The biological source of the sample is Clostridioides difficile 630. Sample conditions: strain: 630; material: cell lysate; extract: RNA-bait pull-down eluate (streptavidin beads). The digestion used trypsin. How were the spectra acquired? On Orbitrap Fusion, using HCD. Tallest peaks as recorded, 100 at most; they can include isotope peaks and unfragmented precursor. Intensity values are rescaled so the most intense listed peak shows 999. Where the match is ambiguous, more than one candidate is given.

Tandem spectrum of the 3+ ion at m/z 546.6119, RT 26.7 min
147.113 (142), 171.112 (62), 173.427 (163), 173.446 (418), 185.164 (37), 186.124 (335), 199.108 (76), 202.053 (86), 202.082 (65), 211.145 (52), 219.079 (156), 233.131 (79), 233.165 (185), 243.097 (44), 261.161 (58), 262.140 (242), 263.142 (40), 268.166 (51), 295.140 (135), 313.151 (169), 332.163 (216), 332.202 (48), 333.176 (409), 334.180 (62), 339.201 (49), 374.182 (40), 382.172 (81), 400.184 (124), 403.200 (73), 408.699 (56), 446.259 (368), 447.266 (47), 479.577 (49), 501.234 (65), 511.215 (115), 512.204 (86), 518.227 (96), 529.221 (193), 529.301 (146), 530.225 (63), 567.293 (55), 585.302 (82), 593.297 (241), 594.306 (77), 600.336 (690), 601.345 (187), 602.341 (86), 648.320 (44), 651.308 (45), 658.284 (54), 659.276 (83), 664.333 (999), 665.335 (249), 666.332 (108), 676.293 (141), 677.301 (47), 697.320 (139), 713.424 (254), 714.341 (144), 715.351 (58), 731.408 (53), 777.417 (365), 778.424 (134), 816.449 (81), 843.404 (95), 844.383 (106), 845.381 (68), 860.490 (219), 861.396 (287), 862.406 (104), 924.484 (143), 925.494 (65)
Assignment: GKPTNSEFIAM[Oxidation]IADK
How sure: 0.99
Also possible: none
Formula: C71H116N18O24S
Calculated mass: 1636.8131 Da
Explained intensity: 73%
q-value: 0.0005
Order not fixed by the main ion series: G1-K2, P3-S6
Peak identities:
m/z 147.113: y(1)
m/z 262.140: y(2)
m/z 333.176: y(3)
m/z 446.259: y(4)
m/z 593.297: y(5)
m/z 664.333: y(6)
m/z 777.417: y(7)
m/z 924.484: y(8)
m/z 186.124: b(2)
m/z 585.302: b(6)
m/z 714.341: b(7)
m/z 529.301: y(5)-CH4SO
m/z 600.336: y(6)-CH4SO
m/z 860.490: y(8)-CH4SO
m/z 567.293: b(6)-H2O
m/z 697.320: b(7)-NH3
m/z 843.404: b(8)-H2O
m/z 844.383: b(8)-NH3
m/z 171.112: internal PT-CO
m/z 199.108: internal PT
m/z 202.082: internal NS
m/z 219.079: internal AM[Oxidation]
m/z 233.165: internal FI-CO
m/z 261.161: internal FI
m/z 295.140: internal PTN-H2O
m/z 313.151: internal PTN
m/z 332.163: internal IAM[Oxidation]
m/z 400.184: internal PTNS
m/z 403.200: internal AM[Oxidation]IA
m/z 529.221: internal PTNSE
m/z 676.293: internal PTNSEF
m/z 263.142: y(2) 13C
m/z 334.180: y(3) 13C
m/z 447.266: y(4) 13C
m/z 530.225: internal PTNSE 13C
m/z 594.306: y(5) 13C
m/z 601.345: y(6)-CH4SO 13C
m/z 665.335: y(6) 13C
m/z 677.301: internal PTNSEF 13C
m/z 715.351: b(7) 13C
m/z 778.424: y(7) 13C
m/z 845.381: b(8)-NH3 13C
m/z 925.494: y(8) 13C